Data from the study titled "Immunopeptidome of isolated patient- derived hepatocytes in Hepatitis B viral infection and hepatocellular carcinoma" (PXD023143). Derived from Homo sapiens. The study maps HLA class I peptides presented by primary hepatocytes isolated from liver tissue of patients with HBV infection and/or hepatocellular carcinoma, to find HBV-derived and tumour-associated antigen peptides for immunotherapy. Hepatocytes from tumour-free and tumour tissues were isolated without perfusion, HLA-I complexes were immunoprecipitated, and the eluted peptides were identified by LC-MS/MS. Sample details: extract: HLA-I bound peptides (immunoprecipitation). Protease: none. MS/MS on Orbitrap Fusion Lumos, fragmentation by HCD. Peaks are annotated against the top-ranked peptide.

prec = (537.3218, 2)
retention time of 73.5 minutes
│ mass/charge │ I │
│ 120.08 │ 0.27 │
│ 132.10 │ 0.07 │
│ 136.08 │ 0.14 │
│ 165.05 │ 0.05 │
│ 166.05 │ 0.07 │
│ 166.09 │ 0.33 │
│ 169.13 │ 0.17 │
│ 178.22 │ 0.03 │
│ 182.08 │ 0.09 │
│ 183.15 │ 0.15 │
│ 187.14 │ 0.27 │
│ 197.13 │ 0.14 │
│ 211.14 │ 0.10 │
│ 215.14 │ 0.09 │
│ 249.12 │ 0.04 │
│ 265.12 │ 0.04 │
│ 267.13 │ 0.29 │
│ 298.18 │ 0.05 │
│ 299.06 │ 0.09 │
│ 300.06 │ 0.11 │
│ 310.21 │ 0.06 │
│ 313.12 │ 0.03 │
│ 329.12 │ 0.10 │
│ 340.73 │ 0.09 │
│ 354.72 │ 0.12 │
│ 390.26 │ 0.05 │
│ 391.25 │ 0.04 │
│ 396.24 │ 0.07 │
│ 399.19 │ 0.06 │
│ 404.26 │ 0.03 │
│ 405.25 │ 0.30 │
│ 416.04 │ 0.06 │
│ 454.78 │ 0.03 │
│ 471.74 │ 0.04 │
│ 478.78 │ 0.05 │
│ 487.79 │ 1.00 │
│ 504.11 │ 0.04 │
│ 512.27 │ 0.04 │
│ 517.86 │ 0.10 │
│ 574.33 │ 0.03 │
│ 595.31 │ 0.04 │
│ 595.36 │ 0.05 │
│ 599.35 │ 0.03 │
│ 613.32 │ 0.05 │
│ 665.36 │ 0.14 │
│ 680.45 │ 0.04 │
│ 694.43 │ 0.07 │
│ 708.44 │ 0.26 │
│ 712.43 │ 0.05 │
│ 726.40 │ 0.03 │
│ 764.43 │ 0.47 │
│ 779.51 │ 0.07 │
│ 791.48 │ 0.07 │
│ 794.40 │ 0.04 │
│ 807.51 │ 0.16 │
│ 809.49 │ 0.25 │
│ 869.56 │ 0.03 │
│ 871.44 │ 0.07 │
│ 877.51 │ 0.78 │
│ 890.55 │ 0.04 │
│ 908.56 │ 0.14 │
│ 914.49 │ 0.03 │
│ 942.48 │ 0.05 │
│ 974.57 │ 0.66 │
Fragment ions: 166.09 is y1 +F, 267.13 is y2 +T, 665.36 is y5 +REI, 764.43 is y6 +V, 877.51 is y7 +L, 974.57 is y8 +P, 487.79 is y8^2, 197.13 is b2 +VP, 310.21 is b3 +L, 694.43 is b6 +VRE, 807.51 is b7 +I, 404.26 is b7^2, 908.56 is b8 +T, 454.78 is b8^2, 249.12 is y2-H2O, 478.78 is y8-H2O^2, 890.55 is b8-H2O, 169.13 is a2, 779.51 is a7, 183.15 is internal PL-CO, 187.14 is internal IT-CO, 211.14 is internal PL, 215.14 is internal IT, 595.36 is internal PLVRE, 708.44 is internal PLVREI, 120.08 is imm(F)
Assignment: VPLVREITF
Match confidence: 0.99
PTMs: none
Chemical formula: C51H84N12O13
Monoisotopic mass: 1072.6281 Da
Error: +0.9 ppm
Intensity explained: 68%
Bonds covered: 7 of 8
Source protein: Endoplasmic reticulum resident protein 44 (ERP44, Q9BS26)
Location: 242-250
Protein's organism: Homo sapiens